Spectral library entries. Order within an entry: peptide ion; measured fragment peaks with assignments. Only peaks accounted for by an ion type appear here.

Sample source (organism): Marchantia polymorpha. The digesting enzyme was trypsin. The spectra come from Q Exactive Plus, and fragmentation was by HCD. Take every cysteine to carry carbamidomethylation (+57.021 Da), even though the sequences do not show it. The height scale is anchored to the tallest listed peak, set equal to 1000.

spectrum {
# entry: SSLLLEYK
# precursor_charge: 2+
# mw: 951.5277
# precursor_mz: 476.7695
102.055;268(imm E)  129.102;436(y1-H2O)  130.086;186(y1-NH3)  136.075;226(imm Y)  147.076;603(a2)
147.113;437(y1)  175.071;457(b2)  270.144;624(b3-H2O)  288.154;203(b3)  292.164;129(y2-H2O)
310.175;934(y2)  356.216;201(int. LLE)  421.208;277(y3-H2O)  439.217;227(y3)  552.302;863(y4)
665.385;1000(y5)  778.470;597(y6)  865.501;153(y7)
}
Conf.: secure

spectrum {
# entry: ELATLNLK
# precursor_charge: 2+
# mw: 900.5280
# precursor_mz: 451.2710
102.055;137(a1)  129.102;215(y1-H2O)  130.086;128(y1-NH3)  145.097;185(int. AT-CO)  147.113;287(y1)
155.081;80(int. AT-H2O)  173.092;181(int. AT)  185.129;39(int. LA)  200.139;82(int. LN-CO)  215.139;1000(a2)
225.122;207(b2-H2O)  228.134;192(int. LN)  243.134;126(b2)  260.197;237(y2)  294.689;43(y5^2+)
296.160;67(b3-H2O)  321.203;203(y6-H2O^2+)  329.181;144(int. TLN)  341.218;58(int. LNL)  357.210;167(y3-NH3)
374.239;366(y3)  397.207;81(b4-H2O)  400.217;80(int. ATLN)  442.267;42(parent-H2O^2+)  487.324;631(y4)
588.369;719(y5)  641.396;136(y6-H2O)  659.408;889(y6)  772.492;42(y7)
}
Conf.: secure

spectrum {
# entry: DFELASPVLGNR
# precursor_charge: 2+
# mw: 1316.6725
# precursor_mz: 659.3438
102.055;113(imm E)  120.080;442(imm F)  143.117;89(int. LG-CO)  159.076;53(int. AS)  171.113;71(int. LG)
175.119;191(y1)  185.129;47(int. LA)  185.164;113(int. VL-CO)  197.127;126(int. PV)  213.159;69(int. VL)
215.138;106(int. EL-CO)  235.107;971(a2)  243.133;103(int. EL)  249.123;100(int. FE-CO)  263.101;689(b2)
277.118;153(int. FE)  328.195;63(y6^2+)  346.183;133(y3)  364.151;42(a3)  374.135;57(b3-H2O)
392.143;823(b3)  459.265;76(y4)  505.228;121(b4)  558.250;48(b5-H2O)  576.263;55(b5)
655.387;762(y6)  742.418;925(y7)  795.451;68(y8-H2O)  813.455;1000(y8)  926.536;406(y9)
1055.573;150(y10)
}
Conf.: secure

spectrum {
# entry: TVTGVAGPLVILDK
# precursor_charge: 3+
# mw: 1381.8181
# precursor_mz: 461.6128
127.086;69(int. GP-CO)  129.102;166(y1-H2O)  130.086;87(y1-NH3)  131.081;44(int. TG-CO)  147.112;148(y1)
155.081;66(int. GP)  159.076;157(int. TG)  173.128;1000(a2)  183.149;123(int. PL-CO)  185.164;59(int. LV-CO)
201.123;354(b2)  211.143;107(int. PL)  213.159;113(int. LV)  226.117;39(int. AGP)  228.133;36(int. GVA)
258.144;187(int. VTG)  262.139;259(y2)  268.164;55(int. GPL)  310.211;62(int. PLV)  329.180;34(int. TGVA)
339.201;33(int. AGPL)  341.181;70(b4-H2O)  357.213;34(y3-H2O)  359.191;54(b4)  375.222;320(y3)
399.258;198(y7^2+)  423.295;47(int. PLVI)  430.265;42(a5)  440.250;79(b5-H2O)  458.262;69(b5)
488.306;372(y4)  568.306;187(b7-H2O)  586.319;96(b7)  587.375;390(y5)  700.458;203(y6)
778.438;35(b9-H2O)  797.511;141(y7)  854.531;202(y8)  925.567;226(y9)
}
Conf.: secure

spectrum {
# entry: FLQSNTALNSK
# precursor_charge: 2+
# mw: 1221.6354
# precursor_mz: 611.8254
101.071;316(imm Q)  120.081;794(imm F)  129.102;90(y1-H2O)  130.086;37(y1-NH3)  147.113;97(y1)
198.087;26(int. QS-H2O)  216.097;51(int. QS)  216.134;31(y2-H2O)  233.164;1000(a2)  234.144;99(y2)
242.149;79(int. LQ)  261.159;295(b2)  330.140;25(int. QSN)  331.160;53(y3-NH3)  348.187;255(y3)
374.166;36(int. SNTA)  389.218;63(b3)  461.271;189(y4)  472.742;356(y9-H2O^2+)  481.746;41(y9^2+)
532.308;173(y5)  633.356;115(y6)  730.371;36(y7-NH3)  747.399;143(y7)  816.418;50(y8-H2O)
817.405;74(y8-NH3)  834.430;549(y8)  944.477;75(y9-H2O)  945.462;310(y9-NH3)  962.488;381(y9)
1075.574;46(y10)
}
Conf.: secure